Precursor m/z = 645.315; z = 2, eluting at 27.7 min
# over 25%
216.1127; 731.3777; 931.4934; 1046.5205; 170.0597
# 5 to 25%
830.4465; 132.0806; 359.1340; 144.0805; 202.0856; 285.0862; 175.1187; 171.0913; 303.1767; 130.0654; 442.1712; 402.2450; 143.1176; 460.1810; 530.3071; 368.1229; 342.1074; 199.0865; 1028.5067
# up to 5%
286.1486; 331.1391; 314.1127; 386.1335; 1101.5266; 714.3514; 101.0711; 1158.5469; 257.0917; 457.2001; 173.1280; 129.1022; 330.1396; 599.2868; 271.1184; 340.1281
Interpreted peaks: {"y1": 175.12, "y2": 303.18, "y3": 402.25, "y4": 530.31, "y6": 731.38, "y7": 830.45, "y8": 931.49, "y9": 1046.52, "b2": 359.13, "b3": 460.18, "y2-NH3": 286.15, "y6-NH3": 714.35, "y9-H2O": 1028.51, "b3-H2O": 442.17, "a1": 216.11, "a2": 331.14, "internal-SNQ": 330.14, "imm Q": 101.07}
Ranked matches:
1. (cam)-WDTVSNQVQR (0.80)
Neutral mass: 1288.615 Da

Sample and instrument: Experimental condition: genotype: wild type; material: liver. The protease here was trypsin. Tandem mass spectra were obtained by HCD.